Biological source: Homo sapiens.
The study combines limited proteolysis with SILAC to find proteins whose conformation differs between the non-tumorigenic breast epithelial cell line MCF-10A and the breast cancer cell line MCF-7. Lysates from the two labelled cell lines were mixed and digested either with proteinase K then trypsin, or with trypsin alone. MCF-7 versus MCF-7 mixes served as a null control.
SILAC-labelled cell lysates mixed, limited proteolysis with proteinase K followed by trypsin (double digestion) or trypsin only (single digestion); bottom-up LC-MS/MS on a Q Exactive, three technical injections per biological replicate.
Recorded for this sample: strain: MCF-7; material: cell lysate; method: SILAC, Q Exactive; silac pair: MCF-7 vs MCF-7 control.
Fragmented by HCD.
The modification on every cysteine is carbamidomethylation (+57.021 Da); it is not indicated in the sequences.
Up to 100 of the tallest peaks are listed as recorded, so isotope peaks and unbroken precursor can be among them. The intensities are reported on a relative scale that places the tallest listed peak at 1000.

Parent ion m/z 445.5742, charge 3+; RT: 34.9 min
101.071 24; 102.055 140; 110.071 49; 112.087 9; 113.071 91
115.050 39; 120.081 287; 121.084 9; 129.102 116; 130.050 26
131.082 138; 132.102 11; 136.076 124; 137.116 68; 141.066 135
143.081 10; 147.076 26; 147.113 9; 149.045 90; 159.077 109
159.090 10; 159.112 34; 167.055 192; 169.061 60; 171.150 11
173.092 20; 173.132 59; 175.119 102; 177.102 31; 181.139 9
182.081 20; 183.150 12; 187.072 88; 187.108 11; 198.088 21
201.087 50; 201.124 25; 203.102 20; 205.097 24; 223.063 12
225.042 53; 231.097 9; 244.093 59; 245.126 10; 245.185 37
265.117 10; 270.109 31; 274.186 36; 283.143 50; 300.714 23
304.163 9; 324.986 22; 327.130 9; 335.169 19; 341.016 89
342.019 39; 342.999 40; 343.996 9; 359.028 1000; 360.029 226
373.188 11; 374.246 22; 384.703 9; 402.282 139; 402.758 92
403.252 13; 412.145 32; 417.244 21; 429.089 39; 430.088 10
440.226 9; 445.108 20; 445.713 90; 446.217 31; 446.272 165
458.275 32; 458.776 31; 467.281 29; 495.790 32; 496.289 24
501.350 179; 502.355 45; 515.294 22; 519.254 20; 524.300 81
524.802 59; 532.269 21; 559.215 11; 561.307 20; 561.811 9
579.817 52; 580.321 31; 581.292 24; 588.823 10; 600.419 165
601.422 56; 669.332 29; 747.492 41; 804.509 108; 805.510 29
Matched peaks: 102.055 imm. E; 112.087 imm. R-NH3; 120.081 imm. F; 121.084 imm. F M+1; 131.082 a2; 141.066 b2-H2O; 159.077 b2; 175.119 y1; 244.093 internal EGG; 270.109 b3-H2O; 274.186 y2; 300.714 y5²⁺; 304.163 internal GFV; 327.130 b4-H2O; 374.246 y6²⁺; 402.282 y3; 402.758 y7²⁺; 458.275 y8-H2O²⁺; 458.776 y8-H2O²⁺ M+1; 467.281 y8²⁺; 495.790 y9²⁺; 496.289 y9²⁺ M+1; 501.350 y4; 502.355 y4 M+1; 515.294 y10-H2O²⁺; 524.300 y10²⁺; 524.802 y10²⁺ M+1; 579.817 y11-H2O²⁺; 580.321 y11-H2O²⁺ M+1; 588.823 y11²⁺; 600.419 y5; 601.422 y5 M+1; 747.492 y6; 804.509 y7; 805.510 y7 M+1
Best hit: GTEGGEGFVVKVR
Confidence: 99%
Other candidates: none found
Mods: none; Error: +1.3 ppm; Intensity explained: 40%; Bond coverage: 11 of 12; Neutral mass: 1333.701 Da